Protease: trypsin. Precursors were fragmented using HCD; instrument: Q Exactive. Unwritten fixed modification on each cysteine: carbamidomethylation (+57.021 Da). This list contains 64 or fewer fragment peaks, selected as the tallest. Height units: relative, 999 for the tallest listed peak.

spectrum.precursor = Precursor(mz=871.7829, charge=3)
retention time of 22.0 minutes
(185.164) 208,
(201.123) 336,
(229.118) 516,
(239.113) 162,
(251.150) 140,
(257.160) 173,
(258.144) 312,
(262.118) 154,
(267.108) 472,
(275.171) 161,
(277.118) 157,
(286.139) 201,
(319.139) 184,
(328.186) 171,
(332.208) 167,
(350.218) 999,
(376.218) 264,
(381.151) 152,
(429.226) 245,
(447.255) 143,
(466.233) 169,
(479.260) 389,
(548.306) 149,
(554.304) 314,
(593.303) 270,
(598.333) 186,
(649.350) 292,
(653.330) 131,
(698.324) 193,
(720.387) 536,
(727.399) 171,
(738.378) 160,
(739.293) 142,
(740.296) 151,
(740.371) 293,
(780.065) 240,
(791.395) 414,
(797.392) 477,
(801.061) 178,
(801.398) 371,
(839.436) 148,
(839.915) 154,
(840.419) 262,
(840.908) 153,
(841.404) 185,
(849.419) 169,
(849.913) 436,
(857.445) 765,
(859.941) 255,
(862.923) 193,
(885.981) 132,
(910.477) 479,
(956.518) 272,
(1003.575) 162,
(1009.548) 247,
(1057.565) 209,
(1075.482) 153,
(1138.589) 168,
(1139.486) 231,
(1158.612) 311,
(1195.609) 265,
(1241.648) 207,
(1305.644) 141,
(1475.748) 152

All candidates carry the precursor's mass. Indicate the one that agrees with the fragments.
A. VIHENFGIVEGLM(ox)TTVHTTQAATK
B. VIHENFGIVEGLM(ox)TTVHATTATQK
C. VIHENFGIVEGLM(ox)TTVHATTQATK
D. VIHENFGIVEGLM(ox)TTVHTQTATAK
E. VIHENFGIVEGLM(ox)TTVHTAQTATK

Choice B (VIHENFGIVEGLM(ox)TTVHATTATQK). A count of matched b and y ions gives 19 for A, 24 for B, 22 for C, 19 for D and 20 for E.

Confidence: 0.99
Explained peaks: 275.171: y2+, 376.218: y3+, 447.255: y4+, 548.306: y5+, 649.350: y6+, 720.387: y7+, 857.445: y8+, 429.226: y8++, 956.518: y9+, 1057.565: y10+, 1158.612: y11+, 1305.644: y12+, 653.330: y12++, 1475.748: y14+, 738.378: y14++, 801.061: y22+++, 350.218: b3+, 479.260: b4+, 593.303: b5+, 740.371: b6+, 797.392: b7+, 910.477: b8+, 1009.548: b9+, 1138.589: b10+, 1195.609: b11+, 257.160: y2-H2O+, 258.144: y2-NH3+, 839.436: y8-H2O+, 840.419: y8-NH3+, 1241.648: y12-CH4SO+, 332.208: b3-H2O+, 185.164: a2+, 201.123: int TV, 229.118: int VE, 239.113: int HE-CO, 251.150: int IH, 262.118: int NF, 267.108: int HE, 286.139: int VEG, 319.139: int NFG, 381.151: int HEN, 801.398: y22+++ iso1